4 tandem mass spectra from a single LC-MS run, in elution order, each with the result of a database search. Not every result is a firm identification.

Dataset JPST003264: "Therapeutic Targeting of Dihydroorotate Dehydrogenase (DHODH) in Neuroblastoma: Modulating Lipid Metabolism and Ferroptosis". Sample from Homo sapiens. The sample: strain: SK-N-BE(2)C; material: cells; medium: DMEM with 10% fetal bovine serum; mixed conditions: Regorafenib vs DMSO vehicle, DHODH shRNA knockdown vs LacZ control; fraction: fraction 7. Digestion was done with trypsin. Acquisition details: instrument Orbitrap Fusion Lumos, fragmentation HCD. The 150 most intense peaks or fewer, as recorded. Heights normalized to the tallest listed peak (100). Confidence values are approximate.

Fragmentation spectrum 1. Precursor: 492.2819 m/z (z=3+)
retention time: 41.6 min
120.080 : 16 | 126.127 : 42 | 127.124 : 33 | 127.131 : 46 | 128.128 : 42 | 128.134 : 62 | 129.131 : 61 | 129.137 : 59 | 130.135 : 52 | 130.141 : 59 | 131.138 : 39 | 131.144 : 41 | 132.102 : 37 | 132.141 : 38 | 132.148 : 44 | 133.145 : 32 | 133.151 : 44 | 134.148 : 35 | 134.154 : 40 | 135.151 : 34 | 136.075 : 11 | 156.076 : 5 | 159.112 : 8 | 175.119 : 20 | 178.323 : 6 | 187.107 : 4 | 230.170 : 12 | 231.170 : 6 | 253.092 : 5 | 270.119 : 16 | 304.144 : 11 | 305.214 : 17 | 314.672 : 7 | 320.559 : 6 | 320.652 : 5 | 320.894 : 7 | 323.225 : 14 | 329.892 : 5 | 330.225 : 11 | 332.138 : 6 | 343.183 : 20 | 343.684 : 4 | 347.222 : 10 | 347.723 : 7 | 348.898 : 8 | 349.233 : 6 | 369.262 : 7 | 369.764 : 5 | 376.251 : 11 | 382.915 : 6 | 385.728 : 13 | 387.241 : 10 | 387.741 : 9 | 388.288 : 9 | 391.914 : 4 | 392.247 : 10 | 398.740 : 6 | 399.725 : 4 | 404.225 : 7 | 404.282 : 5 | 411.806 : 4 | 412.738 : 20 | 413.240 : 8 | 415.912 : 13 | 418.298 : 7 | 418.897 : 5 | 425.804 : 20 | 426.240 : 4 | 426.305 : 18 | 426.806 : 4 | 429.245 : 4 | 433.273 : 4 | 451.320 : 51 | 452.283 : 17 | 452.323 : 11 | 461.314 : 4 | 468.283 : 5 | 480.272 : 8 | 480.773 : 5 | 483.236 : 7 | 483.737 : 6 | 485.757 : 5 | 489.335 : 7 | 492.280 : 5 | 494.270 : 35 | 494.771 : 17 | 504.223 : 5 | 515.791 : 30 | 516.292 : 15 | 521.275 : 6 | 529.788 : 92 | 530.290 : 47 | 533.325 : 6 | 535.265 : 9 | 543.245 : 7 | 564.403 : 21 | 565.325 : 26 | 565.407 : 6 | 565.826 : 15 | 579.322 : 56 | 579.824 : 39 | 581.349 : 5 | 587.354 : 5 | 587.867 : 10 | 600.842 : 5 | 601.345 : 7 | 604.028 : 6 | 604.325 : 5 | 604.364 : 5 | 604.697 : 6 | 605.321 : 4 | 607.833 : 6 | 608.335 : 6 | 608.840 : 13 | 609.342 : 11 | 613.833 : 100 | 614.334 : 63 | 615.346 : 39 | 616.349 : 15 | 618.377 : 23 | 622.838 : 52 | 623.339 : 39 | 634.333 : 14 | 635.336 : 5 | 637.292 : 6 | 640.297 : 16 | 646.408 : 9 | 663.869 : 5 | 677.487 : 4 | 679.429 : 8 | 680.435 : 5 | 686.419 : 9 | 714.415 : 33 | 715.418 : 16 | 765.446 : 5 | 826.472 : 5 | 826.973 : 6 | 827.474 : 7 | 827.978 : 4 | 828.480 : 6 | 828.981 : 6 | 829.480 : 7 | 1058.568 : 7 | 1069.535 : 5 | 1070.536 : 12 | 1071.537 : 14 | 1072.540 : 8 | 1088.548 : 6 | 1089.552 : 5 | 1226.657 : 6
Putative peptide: (+304.21)-RHPEYAVSVL (prob. 99%)
Assignments: 126.13 tag reporter; 127.12 tag reporter; 127.13 tag reporter; 128.13 tag reporter; 128.13 tag reporter; 129.13 tag reporter; 129.14 tag reporter; 130.14 tag reporter; 130.14 tag reporter; 131.14 tag reporter; 131.14 tag reporter; 132.14 tag reporter; 132.15 tag reporter; 133.15 tag reporter; 133.15 tag reporter; 134.15 tag reporter; 134.15 tag reporter; 135.15 tag reporter; 136.08 immonium Y; 231.17 y2; 305.21 whole tag; 404.23 b4-NH3^2+; 412.74 b4^2+; 413.24 b4^2+ isotope; 461.31 b1; 485.76 b5-NH3^2+; 492.28 p^3+; 494.27 b5^2+; 494.77 b5^2+ isotope; 521.28 b6-NH3^2+; 529.79 b6^2+; 530.29 b6^2+ isotope; 579.32 b7^2+; 579.82 b7^2+ isotope; 581.35 b2-NH3; 613.83 b8-H2O^2+; 614.33 b8-H2O^2+ isotope; 622.84 b8^2+; 623.34 b8^2+ isotope; 1058.57 b6; 1226.66 b8-H2O

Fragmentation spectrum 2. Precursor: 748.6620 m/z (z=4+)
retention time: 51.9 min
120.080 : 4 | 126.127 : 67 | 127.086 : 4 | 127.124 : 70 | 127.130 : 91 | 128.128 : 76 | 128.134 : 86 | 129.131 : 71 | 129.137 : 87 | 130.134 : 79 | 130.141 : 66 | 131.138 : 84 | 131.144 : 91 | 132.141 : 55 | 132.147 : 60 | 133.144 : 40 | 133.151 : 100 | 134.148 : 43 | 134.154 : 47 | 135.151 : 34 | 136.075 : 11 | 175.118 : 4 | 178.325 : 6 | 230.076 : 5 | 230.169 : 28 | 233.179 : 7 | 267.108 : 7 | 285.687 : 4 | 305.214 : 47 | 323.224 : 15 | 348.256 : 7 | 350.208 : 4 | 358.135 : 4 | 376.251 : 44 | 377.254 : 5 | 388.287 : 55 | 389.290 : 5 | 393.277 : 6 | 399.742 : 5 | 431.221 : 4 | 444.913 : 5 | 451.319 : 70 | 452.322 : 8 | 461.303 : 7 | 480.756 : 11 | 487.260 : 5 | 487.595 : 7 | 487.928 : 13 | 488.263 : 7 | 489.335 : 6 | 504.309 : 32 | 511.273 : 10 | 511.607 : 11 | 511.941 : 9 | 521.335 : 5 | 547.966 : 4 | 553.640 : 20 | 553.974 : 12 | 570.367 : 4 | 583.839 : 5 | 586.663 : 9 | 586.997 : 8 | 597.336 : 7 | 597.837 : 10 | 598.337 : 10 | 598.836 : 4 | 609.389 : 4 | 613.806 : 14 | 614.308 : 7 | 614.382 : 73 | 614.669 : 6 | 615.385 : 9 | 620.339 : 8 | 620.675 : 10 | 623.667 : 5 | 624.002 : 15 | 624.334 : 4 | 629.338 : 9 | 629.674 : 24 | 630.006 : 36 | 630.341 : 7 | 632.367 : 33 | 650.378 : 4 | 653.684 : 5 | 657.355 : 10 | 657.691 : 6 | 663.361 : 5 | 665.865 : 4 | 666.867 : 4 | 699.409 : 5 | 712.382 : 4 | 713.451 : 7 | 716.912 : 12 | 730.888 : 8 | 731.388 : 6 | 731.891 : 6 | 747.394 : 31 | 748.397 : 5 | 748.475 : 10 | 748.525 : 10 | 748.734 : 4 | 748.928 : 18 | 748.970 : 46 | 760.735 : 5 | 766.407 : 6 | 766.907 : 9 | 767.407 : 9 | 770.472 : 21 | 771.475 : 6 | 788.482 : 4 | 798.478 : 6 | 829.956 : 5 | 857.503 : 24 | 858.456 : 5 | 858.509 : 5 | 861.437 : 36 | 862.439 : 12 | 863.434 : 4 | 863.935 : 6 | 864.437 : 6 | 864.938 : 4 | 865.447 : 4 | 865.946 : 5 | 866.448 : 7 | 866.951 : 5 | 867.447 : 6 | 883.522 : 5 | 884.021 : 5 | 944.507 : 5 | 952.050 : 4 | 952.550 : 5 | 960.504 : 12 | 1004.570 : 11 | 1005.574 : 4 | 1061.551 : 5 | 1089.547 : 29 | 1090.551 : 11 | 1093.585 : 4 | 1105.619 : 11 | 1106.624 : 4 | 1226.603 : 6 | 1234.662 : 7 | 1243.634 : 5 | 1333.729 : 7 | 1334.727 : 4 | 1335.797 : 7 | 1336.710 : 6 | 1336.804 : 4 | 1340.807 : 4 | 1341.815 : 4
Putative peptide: (+304.21)-AQQNN(+0.98)VEHK(+304.21)VETFSGVYK(+304.21) (prob. 70%); alternatively (+304.21)-AQQN(+0.98)NVEHK(+304.21)VETFSGVYK(+304.21) (prob. 30%)
Assignments (first sequence): 120.08 immonium F; 126.13 tag reporter; 127.12 tag reporter; 127.13 tag reporter; 128.13 tag reporter; 128.13 tag reporter; 129.13 tag reporter; 129.14 tag reporter; 130.13 tag reporter; 130.14 tag reporter; 131.14 tag reporter; 131.14 tag reporter; 132.14 tag reporter; 132.15 tag reporter; 133.14 tag reporter; 133.15 tag reporter; 134.15 tag reporter; 134.15 tag reporter; 135.15 tag reporter; 136.08 immonium Y; 230.08 int(NN(+0.98)); 267.11 int(EH); 305.21 whole tag; 348.26 a1; 358.14 int(QNN(+0.98)); 376.25 b1; 377.25 b1 isotope; 451.32 y1; 452.32 y1 isotope; 504.31 b2; 553.64 b9^3+; 553.97 b9^3+ isotope; 570.37 int(HK(+304.21)); 586.66 b10^3+; 587.00 b10^3+ isotope; 613.81 b8^2+; 614.31 b8^2+ isotope; 614.38 y2; 615.39 y2 isotope; 629.67 b11^3+; 630.01 b11^3+ isotope; 630.34 b11^3+ 2nd isotope; 632.37 b3; 663.36 b12^3+; 699.41 int(EHK(+304.21)); 712.38 b13^3+; 713.45 y3; 770.47 y4; 771.48 y4 isotope; 798.48 int(VEHK(+304.21)); 829.96 b9^2+; 857.50 y5; 858.51 y5 isotope; 861.44 b5; 862.44 b5 isotope; 883.52 y10^2+; 884.02 y10^2+ isotope; 952.05 y11^2+; 952.55 y11^2+ isotope; 960.50 b6; 1004.57 y6; 1005.57 y6 isotope; 1061.55 a7; 1089.55 b7; 1090.55 b7 isotope; 1105.62 y7; 1106.62 y7 isotope; 1226.60 b8; 1234.66 y8; 1333.73 y9; 1334.73 y9 isotope

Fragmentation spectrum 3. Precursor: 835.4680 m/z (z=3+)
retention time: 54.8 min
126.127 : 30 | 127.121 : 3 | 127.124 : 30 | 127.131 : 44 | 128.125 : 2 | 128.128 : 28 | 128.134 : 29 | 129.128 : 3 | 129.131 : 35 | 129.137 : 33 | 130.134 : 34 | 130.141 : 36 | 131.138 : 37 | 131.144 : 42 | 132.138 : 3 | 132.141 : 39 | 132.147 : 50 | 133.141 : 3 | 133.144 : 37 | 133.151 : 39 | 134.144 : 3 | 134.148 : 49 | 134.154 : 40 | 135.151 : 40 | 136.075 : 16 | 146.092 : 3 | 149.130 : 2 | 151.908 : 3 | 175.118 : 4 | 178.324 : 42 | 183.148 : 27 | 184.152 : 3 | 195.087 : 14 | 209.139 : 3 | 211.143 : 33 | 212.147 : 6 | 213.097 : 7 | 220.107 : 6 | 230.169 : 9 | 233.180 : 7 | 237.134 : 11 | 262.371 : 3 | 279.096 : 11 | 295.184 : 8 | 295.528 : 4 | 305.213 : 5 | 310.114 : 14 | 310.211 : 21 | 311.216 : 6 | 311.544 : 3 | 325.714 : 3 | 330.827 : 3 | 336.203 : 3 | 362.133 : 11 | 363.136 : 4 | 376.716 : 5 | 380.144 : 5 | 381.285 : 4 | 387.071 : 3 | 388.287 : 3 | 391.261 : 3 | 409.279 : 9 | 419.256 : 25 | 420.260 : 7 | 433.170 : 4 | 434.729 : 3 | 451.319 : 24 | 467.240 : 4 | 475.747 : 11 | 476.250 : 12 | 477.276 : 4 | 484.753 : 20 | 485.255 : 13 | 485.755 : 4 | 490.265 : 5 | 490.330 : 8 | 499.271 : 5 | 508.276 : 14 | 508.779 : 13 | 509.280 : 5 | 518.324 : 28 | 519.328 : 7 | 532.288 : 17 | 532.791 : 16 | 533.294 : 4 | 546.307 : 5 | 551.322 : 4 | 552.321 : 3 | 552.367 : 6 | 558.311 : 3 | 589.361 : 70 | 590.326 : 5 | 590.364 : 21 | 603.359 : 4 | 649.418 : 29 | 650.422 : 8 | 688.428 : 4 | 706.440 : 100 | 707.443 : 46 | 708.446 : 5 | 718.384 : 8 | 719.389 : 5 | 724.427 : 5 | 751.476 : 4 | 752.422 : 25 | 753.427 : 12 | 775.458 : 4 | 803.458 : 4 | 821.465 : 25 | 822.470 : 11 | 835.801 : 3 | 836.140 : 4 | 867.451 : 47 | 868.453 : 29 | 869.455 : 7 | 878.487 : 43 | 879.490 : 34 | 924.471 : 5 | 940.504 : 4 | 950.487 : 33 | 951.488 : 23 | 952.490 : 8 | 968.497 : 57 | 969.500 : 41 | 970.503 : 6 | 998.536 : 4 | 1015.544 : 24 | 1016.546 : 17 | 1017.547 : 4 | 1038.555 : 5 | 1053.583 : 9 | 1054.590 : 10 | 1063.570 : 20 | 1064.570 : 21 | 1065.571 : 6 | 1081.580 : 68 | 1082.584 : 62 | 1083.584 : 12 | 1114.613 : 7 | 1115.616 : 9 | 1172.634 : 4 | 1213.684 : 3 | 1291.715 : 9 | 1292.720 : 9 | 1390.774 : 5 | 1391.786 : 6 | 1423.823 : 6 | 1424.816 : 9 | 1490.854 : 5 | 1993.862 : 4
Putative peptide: (+304.21)-NVAYDTLPIVVHGN(+0.98)GPTK(+304.21) (prob. 99%)
Assignments: 126.13 tag reporter; 127.12 tag reporter; 127.12 tag reporter; 127.13 tag reporter; 128.13 tag reporter; 128.13 tag reporter; 128.13 tag reporter; 129.13 tag reporter; 129.13 tag reporter; 129.14 tag reporter; 130.13 tag reporter; 130.14 tag reporter; 131.14 tag reporter; 131.14 tag reporter; 132.14 tag reporter; 132.14 tag reporter; 132.15 tag reporter; 133.14 tag reporter; 133.14 tag reporter; 133.15 tag reporter; 134.14 tag reporter; 134.15 tag reporter; 134.15 tag reporter; 135.15 tag reporter; 136.08 immonium Y; 183.15 int(LP-CO); 184.15 int(LP-CO) isotope; 195.09 int(HG); 209.14 int(VH-CO); 211.14 int(LP); 212.15 int(LP) isotope; 237.13 int(VH); 279.10 int(YD); 305.21 whole tag; 310.11 int(HGN(+0.98)); 310.21 int(PIV); 311.22 int(PIV) isotope; 336.20 int(VVH); 362.13 int(YDT-H2O); 363.14 int(YDT-H2O) isotope; 380.14 int(YDT); 391.26 a1; 409.28 int(PIVV); 419.26 b1; 420.26 b1 isotope; 451.32 y1; 490.33 a2; 499.27 y7-H2O^2+; 508.28 y7^2+; 508.78 y7^2+ isotope; 509.28 y7^2+ 2nd isotope; 518.32 b2; 519.33 b2 isotope; 552.37 y2; 589.36 b3; 590.36 b3 isotope; 603.36 int(PIVVHG); 649.42 y3; 650.42 y3 isotope; 688.43 y4-H2O; 706.44 y4; 707.44 y4 isotope; 708.45 y4 2nd isotope; 724.43 a4; 752.42 b4; 753.43 b4 isotope; 803.46 y5-H2O; 821.47 y5; 822.47 y5 isotope; 867.45 b5; 868.45 b5 isotope; 869.46 b5 2nd isotope; 878.49 y6; 879.49 y6 isotope; 940.50 a6; 950.49 b6-H2O; 951.49 b6-H2O isotope; 952.49 b6-H2O 2nd isotope; 968.50 b6; 969.50 b6 isotope; 970.50 b6 2nd isotope; 1015.54 y7; 1016.55 y7 isotope; 1017.55 y7 2nd isotope; 1053.58 a7; 1054.59 a7 isotope; 1063.57 b7-H2O; 1064.57 b7-H2O isotope; 1065.57 b7-H2O 2nd isotope; 1081.58 b7; 1082.58 b7 isotope; 1083.58 b7 2nd isotope; 1114.61 y8; 1115.62 y8 isotope; 1213.68 y9; 1291.72 b9; 1292.72 b9 isotope; 1390.77 b10; 1391.79 b10 isotope; 1423.82 y11; 1424.82 y11 isotope

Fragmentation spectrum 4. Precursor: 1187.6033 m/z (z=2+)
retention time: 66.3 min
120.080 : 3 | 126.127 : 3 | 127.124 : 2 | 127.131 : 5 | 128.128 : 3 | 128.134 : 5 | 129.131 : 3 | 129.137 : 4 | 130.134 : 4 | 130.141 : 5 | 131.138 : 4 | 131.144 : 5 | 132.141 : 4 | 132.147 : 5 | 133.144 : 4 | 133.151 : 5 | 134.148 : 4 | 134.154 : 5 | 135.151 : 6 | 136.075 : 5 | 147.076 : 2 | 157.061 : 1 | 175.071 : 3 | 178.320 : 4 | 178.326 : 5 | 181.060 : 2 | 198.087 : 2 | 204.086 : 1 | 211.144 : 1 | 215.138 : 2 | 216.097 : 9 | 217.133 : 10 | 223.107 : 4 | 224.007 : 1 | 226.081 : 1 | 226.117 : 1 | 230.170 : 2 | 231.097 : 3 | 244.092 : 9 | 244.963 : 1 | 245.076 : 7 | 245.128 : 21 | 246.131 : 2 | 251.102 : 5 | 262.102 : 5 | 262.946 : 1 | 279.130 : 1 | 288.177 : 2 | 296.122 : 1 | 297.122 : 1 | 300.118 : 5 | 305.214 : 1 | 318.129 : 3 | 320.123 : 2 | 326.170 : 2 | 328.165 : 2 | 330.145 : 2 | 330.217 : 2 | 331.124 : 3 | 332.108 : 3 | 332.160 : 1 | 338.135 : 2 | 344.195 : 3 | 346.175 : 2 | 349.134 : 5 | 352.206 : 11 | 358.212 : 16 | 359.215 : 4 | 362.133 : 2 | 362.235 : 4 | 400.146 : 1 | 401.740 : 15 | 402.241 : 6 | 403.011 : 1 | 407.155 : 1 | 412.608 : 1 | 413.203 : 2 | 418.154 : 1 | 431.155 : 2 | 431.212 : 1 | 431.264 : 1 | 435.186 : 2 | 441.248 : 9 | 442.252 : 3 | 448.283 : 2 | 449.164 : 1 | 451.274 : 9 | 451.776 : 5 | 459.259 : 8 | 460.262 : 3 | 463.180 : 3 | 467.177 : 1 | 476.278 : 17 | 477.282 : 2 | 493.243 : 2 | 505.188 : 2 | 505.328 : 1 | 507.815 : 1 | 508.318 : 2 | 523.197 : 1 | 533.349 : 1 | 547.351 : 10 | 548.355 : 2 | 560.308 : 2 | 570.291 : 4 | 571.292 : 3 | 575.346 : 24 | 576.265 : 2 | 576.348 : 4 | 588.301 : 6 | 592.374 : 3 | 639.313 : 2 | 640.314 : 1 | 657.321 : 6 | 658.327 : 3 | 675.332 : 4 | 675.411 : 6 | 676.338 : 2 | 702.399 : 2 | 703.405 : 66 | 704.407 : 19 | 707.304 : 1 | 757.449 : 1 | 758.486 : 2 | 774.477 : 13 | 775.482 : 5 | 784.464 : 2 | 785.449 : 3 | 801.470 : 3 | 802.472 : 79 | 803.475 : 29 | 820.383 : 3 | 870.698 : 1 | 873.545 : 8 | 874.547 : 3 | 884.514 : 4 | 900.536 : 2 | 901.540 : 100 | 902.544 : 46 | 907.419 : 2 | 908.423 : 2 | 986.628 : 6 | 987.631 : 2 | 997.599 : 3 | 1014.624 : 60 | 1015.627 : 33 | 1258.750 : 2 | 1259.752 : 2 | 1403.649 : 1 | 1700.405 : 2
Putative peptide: (+304.21)-GNVQVVIPFLTESYSSSQD (prob. 99%)
Assignments: 120.08 immonium F; 126.13 tag reporter; 127.12 tag reporter; 127.13 tag reporter; 128.13 tag reporter; 128.13 tag reporter; 129.13 tag reporter; 129.14 tag reporter; 130.13 tag reporter; 130.14 tag reporter; 131.14 tag reporter; 131.14 tag reporter; 132.14 tag reporter; 132.15 tag reporter; 133.14 tag reporter; 133.15 tag reporter; 134.15 tag reporter; 134.15 tag reporter; 135.15 tag reporter; 136.08 immonium Y; 147.08 int(SS-CO); 157.06 int(SS-H2O); 175.07 int(SS); 198.09 int(SQ-H2O); 211.14 int(IP); 215.14 int(LT); 216.10 int(SQ); 217.13 int(PF-CO); 223.11 int(SY-CO); 231.10 int(TE); 244.09 y2-H2O; 245.08 y2-NH3; 245.13 int(PF); 246.13 int(PF) isotope; 251.10 int(SY); 262.10 y2; 300.12 int(TES-H2O); 305.21 whole tag; 318.13 int(TES); 320.12 int(SYS-H2O); 331.12 y3-H2O; 332.11 y3-NH3; 338.14 int(SYS); 349.13 y3; 358.21 int(IPF); 359.22 int(IPF) isotope; 362.24 b1; 418.15 y4-H2O; 431.21 int(LTES); 448.28 a2; 459.26 int(PFLT); 460.26 int(PFLT) isotope; 467.18 int(ESYS); 476.28 b2; 477.28 b2 isotope; 505.19 y5-H2O; 523.20 y5; 547.35 a3; 548.36 a3 isotope; 575.35 b3; 576.35 b3 isotope; 588.30 int(PFLTE); 675.33 int(PFLTES); 675.41 a4; 676.34 int(PFLTES) isotope; 703.41 b4; 704.41 b4 isotope; 774.48 a5; 775.48 a5 isotope; 784.46 b5-H2O; 785.45 b5-NH3; 802.47 b5; 803.48 b5 isotope; 873.55 a6; 874.55 a6 isotope; 884.51 b6-NH3; 901.54 b6; 902.54 b6 isotope; 986.63 a7; 987.63 a7 isotope; 997.60 b7-NH3; 1014.62 b7; 1015.63 b7 isotope; 1258.75 b9; 1259.75 b9 isotope